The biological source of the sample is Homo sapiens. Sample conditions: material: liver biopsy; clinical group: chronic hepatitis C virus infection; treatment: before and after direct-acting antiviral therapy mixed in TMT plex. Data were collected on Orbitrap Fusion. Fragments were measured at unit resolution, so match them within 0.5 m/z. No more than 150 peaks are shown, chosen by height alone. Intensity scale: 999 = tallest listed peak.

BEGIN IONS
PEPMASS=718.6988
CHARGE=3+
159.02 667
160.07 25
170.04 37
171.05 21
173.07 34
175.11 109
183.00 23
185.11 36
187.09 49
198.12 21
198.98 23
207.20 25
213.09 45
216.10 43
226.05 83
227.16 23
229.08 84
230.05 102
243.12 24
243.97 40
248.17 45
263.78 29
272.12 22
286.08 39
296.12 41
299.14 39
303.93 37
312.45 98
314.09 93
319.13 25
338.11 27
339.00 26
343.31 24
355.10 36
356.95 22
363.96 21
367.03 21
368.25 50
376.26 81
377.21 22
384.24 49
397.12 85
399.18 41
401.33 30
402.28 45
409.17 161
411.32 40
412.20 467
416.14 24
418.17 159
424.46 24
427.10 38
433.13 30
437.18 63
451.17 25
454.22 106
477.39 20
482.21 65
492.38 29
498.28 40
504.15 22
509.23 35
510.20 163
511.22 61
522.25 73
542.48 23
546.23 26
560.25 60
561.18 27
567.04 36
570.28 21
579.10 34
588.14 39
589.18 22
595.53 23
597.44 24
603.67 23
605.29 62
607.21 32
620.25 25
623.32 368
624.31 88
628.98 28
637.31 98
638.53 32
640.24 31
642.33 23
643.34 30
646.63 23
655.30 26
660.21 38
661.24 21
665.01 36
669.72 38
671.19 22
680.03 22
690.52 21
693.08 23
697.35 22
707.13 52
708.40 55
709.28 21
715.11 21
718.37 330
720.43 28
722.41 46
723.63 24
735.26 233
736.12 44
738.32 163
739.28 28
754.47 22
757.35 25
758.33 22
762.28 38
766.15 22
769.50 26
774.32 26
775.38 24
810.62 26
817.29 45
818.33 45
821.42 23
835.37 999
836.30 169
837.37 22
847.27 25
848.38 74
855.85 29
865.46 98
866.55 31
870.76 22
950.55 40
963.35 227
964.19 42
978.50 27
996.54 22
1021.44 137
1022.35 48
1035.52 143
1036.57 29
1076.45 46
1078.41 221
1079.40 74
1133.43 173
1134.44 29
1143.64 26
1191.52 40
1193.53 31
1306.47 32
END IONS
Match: [+229.1629]-S[+79.9663]IPQLDLGWPDTIAYR (confidence 0.99)
Molecular formula: C93[13C]4H150N22[15N]O30P; Calculated mass: 2153.0761 Da; Explained intensity: 58%; From protein: Protein FAM83G (FAM83G, A6ND36); Location: 127-142; Taxon: Homo sapiens; Measured neutral mass: 2153.075 Da
Interpreted peaks:
159.02 immonium W
175.11 y1
312.45 y5++
338.11 y2
397.12 b1
409.17 y3
412.20 b2-H3PO4
418.17 y7++
509.23 b3-H3PO4
510.20 b2
522.25 y4
605.29 y5-H2O
607.21 b3
623.32 y5
624.31 y5 isotope
637.31 b4-H3PO4
735.26 b4
736.12 b4 isotope
738.32 y6
739.28 y6 isotope
835.37 y7
836.30 y7 isotope
848.38 b5
865.46 b6-H3PO4
866.55 b6-H3PO4 isotope
963.35 b6
964.19 b6 isotope
978.50 b7-H3PO4
1021.44 y8
1022.35 y8 isotope
1035.52 b8-H3PO4
1036.57 b8-H3PO4 isotope
1076.45 b7
1078.41 y9
1079.40 y9 isotope
1133.43 b8
1134.44 b8 isotope
1191.52 y10